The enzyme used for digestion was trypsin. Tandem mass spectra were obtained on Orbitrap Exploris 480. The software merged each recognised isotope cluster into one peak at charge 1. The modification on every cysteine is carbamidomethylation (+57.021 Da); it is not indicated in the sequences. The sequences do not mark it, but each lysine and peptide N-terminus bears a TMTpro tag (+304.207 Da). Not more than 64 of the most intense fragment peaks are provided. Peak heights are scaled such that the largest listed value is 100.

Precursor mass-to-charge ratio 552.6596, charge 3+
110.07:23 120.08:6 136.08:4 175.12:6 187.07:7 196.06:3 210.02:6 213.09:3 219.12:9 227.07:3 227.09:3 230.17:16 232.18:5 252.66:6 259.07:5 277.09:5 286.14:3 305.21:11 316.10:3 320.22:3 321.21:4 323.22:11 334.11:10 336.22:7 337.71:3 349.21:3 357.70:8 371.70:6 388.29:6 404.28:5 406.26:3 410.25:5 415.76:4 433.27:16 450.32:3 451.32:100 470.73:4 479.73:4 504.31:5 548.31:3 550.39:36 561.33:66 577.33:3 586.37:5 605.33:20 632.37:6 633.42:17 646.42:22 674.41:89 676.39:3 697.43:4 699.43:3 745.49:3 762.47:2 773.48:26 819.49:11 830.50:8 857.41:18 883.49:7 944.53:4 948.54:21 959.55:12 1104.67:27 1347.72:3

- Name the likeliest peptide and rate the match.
  QAGLVGEM(+15.99)VK
Reliability: 99%

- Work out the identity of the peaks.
  y1 451.32 | y2 550.39 | y3 697.43 | y3^2+ 349.21 | y5 883.49 | b1 433.27 | b2 504.31 | b3 561.33 | b4 674.41 | b5 773.48 | b6 830.50 | b7 959.55 | y3-CH4SO 633.42 | y4-CH4SO 762.47 | y5-CH4SO 819.49 | a4 646.42 | a5 745.49 | int(GE) 187.07 | int(EM(+15.99)-H2O) 259.07 | int(EM(+15.99)) 277.09 | int(VGE) 286.14 | int(GEM(+15.99)-H2O) 316.10 | int(GEM(+15.99)) 334.11 | cleaved tag 305.21

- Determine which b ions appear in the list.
  b1, b2, b3, b4, b5, b6 and b7.